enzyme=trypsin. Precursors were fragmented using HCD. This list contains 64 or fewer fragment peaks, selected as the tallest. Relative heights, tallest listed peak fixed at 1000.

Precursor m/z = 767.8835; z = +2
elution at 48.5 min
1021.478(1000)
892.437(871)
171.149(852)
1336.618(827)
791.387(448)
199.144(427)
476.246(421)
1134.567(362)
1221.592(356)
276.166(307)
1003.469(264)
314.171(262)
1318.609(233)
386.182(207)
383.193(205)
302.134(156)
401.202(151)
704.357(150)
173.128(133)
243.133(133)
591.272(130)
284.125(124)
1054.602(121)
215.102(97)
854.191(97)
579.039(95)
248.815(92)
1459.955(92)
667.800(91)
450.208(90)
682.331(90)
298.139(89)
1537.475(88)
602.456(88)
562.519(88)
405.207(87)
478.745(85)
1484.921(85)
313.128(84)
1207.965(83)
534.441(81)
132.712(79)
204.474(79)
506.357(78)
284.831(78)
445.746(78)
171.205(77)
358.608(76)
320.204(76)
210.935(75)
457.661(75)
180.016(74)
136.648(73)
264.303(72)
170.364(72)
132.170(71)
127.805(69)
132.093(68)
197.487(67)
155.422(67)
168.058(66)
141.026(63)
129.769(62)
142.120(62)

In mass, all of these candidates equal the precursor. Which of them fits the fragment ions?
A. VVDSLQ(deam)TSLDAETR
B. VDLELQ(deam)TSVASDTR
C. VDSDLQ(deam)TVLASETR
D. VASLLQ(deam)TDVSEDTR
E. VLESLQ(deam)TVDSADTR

A

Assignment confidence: 99%
Fragment matches:
171.149  a2
199.144  b2
215.102  int. VD
243.133  int. LQ(deam)
276.166  y2
284.125  int. VDS-H2O
302.134  int. VDS
314.171  b3
383.193  b4-H2O
401.202  b4
405.207  y3
476.246  y4
591.272  y5
704.357  y6
791.387  y7
892.437  y8
1003.469  y9-H2O
1021.478  y9
1134.567  y10
1221.592  y11
1318.609  y12-H2O
1336.618  y12